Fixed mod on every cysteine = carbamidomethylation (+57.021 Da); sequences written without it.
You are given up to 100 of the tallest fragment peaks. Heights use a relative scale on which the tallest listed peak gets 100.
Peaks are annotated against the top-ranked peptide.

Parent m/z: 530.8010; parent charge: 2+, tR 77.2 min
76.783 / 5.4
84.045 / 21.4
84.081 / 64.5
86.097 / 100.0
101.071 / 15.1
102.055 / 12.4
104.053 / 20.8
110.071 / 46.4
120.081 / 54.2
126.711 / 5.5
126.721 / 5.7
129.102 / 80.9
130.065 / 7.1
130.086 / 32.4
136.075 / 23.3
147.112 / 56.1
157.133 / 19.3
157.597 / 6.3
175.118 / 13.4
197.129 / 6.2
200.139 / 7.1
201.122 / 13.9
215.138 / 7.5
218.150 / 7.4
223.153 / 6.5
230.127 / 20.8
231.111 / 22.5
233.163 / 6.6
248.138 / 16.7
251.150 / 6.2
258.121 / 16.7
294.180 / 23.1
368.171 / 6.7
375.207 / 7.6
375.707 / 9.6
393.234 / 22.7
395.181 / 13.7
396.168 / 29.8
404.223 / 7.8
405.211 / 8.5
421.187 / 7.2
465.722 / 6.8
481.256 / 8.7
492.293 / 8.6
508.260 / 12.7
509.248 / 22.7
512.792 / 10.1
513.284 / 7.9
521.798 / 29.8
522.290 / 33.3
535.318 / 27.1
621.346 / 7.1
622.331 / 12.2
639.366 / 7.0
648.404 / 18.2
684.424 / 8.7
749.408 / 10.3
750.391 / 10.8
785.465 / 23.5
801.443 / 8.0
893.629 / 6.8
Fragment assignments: 147.11 y1, 294.18 y2, 535.32 y4, 648.40 y5, 785.47 y6, 393.23 y6²⁺, 639.37 b5, 129.10 y1-H2O, 130.09 y1-NH3, 405.21 y3-NH3, 258.12 b2-H2O, 395.18 b3-H2O, 396.17 b3-NH3, 508.26 b4-H2O, 509.25 b4-NH3, 621.35 b5-H2O, 622.33 b5-NH3, 749.41 b6-H2O, 750.39 b6-NH3, 375.21 b6-H2O²⁺, 101.07 a1, 248.14 a2, 521.80 prec-H2O²⁺, 522.29 prec-NH3²⁺, 223.15 int(HL-CO), 251.15 int(HL), 492.29 int(HLLQ), 84.05 immonium Q-NH3, 84.08 immonium K-NH3, 86.10 immonium L/I, 110.07 immonium H, 120.08 immonium F
Peptide: QFHLLQFK
Certainty: near certain, 99%
PTMs: none | Molecular formula: C52H77N13O11 | Bonds covered: 6 of 7 | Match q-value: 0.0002 | Source protein: Ribosome maturation factor RimM (rimM, A0ABM5LW75) | Protein positions: 63-70 | Observed mass: 1059.587 Da

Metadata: Organism(s): Bacillus atrophaeus ATCC 9372. Sample details: strain: ATCC 9372; material: spores; extract: SDS-PAGE single band, trypsin digest. The protease used was trypsin. Tandem mass spectra were obtained on Q Exactive HF.